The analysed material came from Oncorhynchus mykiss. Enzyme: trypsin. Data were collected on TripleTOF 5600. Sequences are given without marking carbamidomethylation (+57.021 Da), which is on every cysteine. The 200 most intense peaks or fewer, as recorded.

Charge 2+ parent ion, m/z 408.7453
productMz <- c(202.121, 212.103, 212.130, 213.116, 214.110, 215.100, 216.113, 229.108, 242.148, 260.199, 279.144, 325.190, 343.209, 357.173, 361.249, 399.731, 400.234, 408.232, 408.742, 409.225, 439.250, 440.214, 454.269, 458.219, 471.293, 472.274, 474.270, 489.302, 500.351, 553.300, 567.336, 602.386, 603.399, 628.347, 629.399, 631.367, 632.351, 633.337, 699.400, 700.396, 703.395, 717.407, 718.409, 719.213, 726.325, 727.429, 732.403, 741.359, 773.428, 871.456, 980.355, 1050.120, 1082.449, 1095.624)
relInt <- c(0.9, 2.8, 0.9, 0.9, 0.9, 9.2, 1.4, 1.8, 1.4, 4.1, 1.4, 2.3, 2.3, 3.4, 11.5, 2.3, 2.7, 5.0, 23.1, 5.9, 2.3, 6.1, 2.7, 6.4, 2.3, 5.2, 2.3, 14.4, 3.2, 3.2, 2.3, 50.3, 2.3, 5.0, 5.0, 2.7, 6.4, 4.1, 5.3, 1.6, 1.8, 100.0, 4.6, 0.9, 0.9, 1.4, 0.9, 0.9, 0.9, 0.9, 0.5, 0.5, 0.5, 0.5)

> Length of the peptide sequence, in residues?
7 residues.

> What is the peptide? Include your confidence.
VDIQTLK [confident]

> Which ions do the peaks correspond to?
717.407 is y6 | 602.386 is y5 | 408.742 is prec++ | 489.302 is y4 | 361.249 is y3 | 215.100 is b2 | 699.400 is y6-H2O | 472.274 is y4-NH3 | 718.409 is y6 isotope | 260.199 is y2 | 357.173 is DIQ internal | 400.234 is prec-NH3++ | 471.293 is y4-H2O | 399.731 is prec-H2O++ | 242.148 is IQ internal

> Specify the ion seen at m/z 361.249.
The peak at m/z 361.249 belongs to y3, i.e. the last 3 residues (TLK), charge 1+.

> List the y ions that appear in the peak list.
y2, y3, y4, y5 and y6.

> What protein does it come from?
MHC class I heavy chain (OnmyUAA-KD1.5, Q9TNW8), residues 92 to 98 (other genes whose proteins hold it: 2).

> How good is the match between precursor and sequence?
Compared with the calculated m/z (408.7449), the error amounts to +1.0 ppm.